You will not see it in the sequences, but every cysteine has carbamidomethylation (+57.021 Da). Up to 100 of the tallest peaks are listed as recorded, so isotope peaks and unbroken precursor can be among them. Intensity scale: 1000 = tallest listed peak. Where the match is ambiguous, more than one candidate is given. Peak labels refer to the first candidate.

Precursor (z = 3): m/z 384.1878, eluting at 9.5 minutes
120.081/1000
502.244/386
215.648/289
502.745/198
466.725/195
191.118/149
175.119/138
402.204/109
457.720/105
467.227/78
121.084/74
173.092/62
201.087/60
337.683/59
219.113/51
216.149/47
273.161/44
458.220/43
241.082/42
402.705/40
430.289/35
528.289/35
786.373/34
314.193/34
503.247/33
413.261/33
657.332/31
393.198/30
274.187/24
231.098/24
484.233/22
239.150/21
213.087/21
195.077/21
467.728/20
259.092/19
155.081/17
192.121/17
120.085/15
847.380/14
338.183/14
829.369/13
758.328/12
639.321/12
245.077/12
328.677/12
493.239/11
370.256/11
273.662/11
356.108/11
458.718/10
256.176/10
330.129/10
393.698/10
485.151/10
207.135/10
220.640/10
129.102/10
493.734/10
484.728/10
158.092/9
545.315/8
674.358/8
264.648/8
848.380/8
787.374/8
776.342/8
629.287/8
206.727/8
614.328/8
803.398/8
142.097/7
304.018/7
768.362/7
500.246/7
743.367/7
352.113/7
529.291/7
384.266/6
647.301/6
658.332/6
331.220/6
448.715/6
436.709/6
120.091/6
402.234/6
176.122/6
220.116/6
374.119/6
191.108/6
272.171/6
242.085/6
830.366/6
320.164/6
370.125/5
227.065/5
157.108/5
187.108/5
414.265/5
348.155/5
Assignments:
mz,ion
175.119,y1 +R
331.220,y2 +R
430.289,y3 +V
215.648,y3++
545.315,y4 +D
273.161,y4++
674.358,y5 +E
337.683,y5++
803.398,y6 +E
402.204,y6++
466.725,y7++ +E
502.244,y8++ +A
219.113,b2 +FA
348.155,b3 +E
157.108,y1-H2O
158.092,y1-NH3
314.193,y2-NH3
413.261,y3-NH3
207.135,y3-NH3++
528.289,y4-NH3
264.648,y4-NH3++
657.332,y5-NH3
328.677,y5-H2O++
786.373,y6-NH3
393.198,y6-H2O++
457.720,y7-H2O++
493.239,y8-H2O++
493.734,y8-NH3++
191.118,a2
320.164,a3
173.092,int(AE-CO)
201.087,int(AE)
227.065,int(ED-H2O)
231.098,int(EE-CO)
241.082,int(EE-H2O)
245.077,int(ED)
256.176,int(VR)
259.092,int(EE)
330.129,int(AEE)
356.108,int(EED-H2O)
374.119,int(EED)
500.246,int(EDVR)
120.081,immonium F
121.084,immonium F M+1
176.122,y1 M+1
192.121,a2 M+1
216.149,y3++ M+1
220.116,b2 M+1
242.085,int(EE-H2O) M+1
273.662,y4++ M+1
338.183,y5++ M+1
393.698,y6-H2O++ M+1
402.705,y6++ M+1
414.265,y3-NH3 M+1
458.220,y7-H2O++ M+1
458.718,y7-H2O++ M+2
467.227,y7++ M+1
467.728,y7++ M+2
502.745,y8++ M+1
503.247,y8++ M+2
529.291,y4-NH3 M+1
658.332,y5-NH3 M+1
787.374,y6-NH3 M+1
Top hit: FAEEEDVRR
How sure: firm, 99%
Runners-up: none in contention
Calculated monoisotopic mass: 1149.5415 Da; Precursor mass error: +0.1 ppm; Bond coverage: 8 of 8; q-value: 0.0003; From protein: NACHT, LRR and PYD domains-containing protein 5 (NLRP5, P59047); Species: Homo sapiens; Order not fixed by the main ion series: none

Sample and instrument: Origin (species): Homo sapiens. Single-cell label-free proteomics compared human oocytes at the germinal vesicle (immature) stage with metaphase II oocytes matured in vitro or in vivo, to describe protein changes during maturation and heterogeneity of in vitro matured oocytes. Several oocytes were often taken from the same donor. enzyme=trypsin. Fragmentation: HCD; instrument: Q Exactive HF.